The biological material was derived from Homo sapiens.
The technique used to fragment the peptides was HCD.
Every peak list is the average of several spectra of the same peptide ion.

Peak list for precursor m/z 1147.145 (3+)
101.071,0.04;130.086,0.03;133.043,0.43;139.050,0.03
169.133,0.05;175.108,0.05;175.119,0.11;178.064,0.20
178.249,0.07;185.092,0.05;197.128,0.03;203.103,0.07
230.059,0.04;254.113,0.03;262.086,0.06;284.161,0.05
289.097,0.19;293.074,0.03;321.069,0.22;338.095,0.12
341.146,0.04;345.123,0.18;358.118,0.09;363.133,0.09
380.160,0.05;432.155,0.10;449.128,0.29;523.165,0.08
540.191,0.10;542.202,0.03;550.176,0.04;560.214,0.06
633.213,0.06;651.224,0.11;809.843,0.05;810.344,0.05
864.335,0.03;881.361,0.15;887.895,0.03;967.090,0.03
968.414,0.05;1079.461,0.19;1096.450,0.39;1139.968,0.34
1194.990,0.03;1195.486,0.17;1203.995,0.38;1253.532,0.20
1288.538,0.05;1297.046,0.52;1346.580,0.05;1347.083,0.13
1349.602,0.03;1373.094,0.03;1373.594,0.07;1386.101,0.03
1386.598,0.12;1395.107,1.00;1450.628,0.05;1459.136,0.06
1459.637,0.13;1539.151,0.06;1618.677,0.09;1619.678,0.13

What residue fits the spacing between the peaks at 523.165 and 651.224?
Gap: 128.059 | Match: glutamine (Q) | Residue mass: 128.059

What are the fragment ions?
Imm-Q (101.071); Imm-C(cam) (133.043); int. PV-CO (169.133); a2 (175.108); y1 (175.119); b2-H2O (185.092); int. PV (197.128); b2 (203.103); int. TC[+57.0215] (262.086); int. PVS (284.161); int. C[+57.0215]Q (289.097); int. C[+57.0215]C[+57.0215]-CO (293.074); int. C[+57.0215]C[+57.0215] (321.069); b3-H2O (345.123); b3 (363.133); int. C[+57.0215]C[+57.0215]Q (449.128); b4 (523.165); int. TC[+57.0215]C[+57.0215]Q (550.176); b5-H2O (633.213); b5 (651.224); y14++ (809.843); y14++ isotope (810.344); y7-NH3 (864.335); y7 (881.361); y15++ (887.895); y9 (1079.461); y18++ (1096.450); y19++ (1139.968); y20-H2O++ (1194.990); y20-NH3++ (1195.486); y20++ (1203.995); y21++ (1253.532); y22-NH3++ (1288.538); y22++ (1297.046); y23++ (1346.580); y23++ isotope (1347.083); y24-H2O++ (1386.101); y24-NH3++ (1386.598); y24++ (1395.107); y25-NH3++ (1450.628); y25++ (1459.136); y25++ isotope (1459.637); y26++ (1539.151); y14 (1618.677); y14 isotope (1619.678)

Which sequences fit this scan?
TTC[+57.0215]C[+57.0215]QPVSVQSPC[+57.0215]C[+57.0215]RPPC[+57.0215]GQPTPC[+57.0215]STTC[+57.0215]R
Posterior probability: 99%